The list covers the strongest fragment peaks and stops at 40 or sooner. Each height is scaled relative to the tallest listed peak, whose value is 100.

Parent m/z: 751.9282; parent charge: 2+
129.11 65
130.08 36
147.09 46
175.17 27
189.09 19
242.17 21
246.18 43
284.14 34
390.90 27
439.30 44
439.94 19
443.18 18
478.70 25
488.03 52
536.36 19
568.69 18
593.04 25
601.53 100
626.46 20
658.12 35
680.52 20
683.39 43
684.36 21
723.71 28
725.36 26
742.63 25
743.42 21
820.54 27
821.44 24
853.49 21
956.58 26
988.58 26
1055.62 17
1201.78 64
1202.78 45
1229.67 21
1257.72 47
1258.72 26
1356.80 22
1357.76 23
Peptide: TSLPQRPPPPWVK, probability 99%
Molecular formula: C71H111N19O17
Explained intensity: 69%
Backbone bonds with an ion: 9 of 12
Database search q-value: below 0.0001
Source protein: Protein Shroom3 (Shroom3, Q9QXN0)
Species: Mus musculus
Measured neutral mass: 1501.842 Da
Explained peaks: 601.53 y10(2+) | 129.11 y1-H2O | 1201.78 y10 | 488.03 b9(2+) | 1257.72 b11 | 147.09 y1 | 1202.78 y10 13C | 439.30 b8(2+) | 683.39 b6 | 246.18 y2 | 658.12 y11(2+) | 284.14 b3-H2O | 820.54 y7 | 390.90 b7(2+) | 956.58 b9-H2O | 1258.72 b11 13C | 1357.76 b12 13C | 1356.80 b12 | 684.36 b6 13C | 1229.67 a11 | 626.46 y5 | 536.36 b10(2+) | 189.09 b2

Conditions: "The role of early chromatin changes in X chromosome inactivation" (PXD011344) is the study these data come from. Sample origin: Mus musculus. Recorded for this sample: strain: TX1072 female embryonic stem cell line or derived clone; material: embryonic stem cell nuclear extract; extract: anti-FLAG immunoprecipitation, on-bead digest. Enzyme used for proteolysis: trypsin. Acquisition details: instrument Orbitrap Fusion, fragmentation HCD. Fragment m/z values are accurate only to about 0.5.